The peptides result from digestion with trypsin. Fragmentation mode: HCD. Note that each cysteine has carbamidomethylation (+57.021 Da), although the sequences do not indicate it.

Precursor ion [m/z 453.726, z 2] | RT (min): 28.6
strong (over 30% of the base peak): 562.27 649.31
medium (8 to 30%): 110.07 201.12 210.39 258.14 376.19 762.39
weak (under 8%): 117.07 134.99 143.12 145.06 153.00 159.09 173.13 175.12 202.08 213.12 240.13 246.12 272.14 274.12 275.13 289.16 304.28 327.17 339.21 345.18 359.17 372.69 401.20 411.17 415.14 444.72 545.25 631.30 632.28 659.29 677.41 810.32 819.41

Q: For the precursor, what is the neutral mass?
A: 905.437 Da, obtained as 2 × (m/z − 1.00728).

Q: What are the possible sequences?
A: SGLSWSNR
ID confidence: very strong, 99%
Next best: none

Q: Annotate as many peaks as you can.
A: {"y1": 175.12, "y2": 289.16, "y3": 376.19, "y4": 562.27, "y5": 649.31, "y6": 762.39, "y7": 819.41, "b2": 145.06, "b3": 258.14, "b4": 345.18, "y2-NH3": 272.14, "y3-NH3": 359.17, "y4-NH3": 545.25, "y5-H2O": 631.30, "y5-NH3": 632.28, "y6-H2O++": 372.69, "y7-H2O++": 401.20, "b3-H2O": 240.13, "b4-H2O": 327.17, "a2": 117.07, "prec-H2O++": 444.72, "int(LS-CO)": 173.13, "int(LS)": 201.12, "int(SN)": 202.08, "int(SW-CO)": 246.12, "int(SW)": 274.12, "imm. W": 159.09}

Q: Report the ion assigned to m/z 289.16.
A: m/z: 289.16 | Ion: y2 | Description: the last 2 residues (NR), charge 1+

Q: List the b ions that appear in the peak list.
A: b2, b3 and b4.

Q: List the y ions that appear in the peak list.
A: y1, y2, y3, y4, y5, y6 and y7.

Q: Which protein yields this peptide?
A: Pre-mRNA-processing factor 40 homolog B (PRPF40B, Q6NWY9), residues 269 to 276.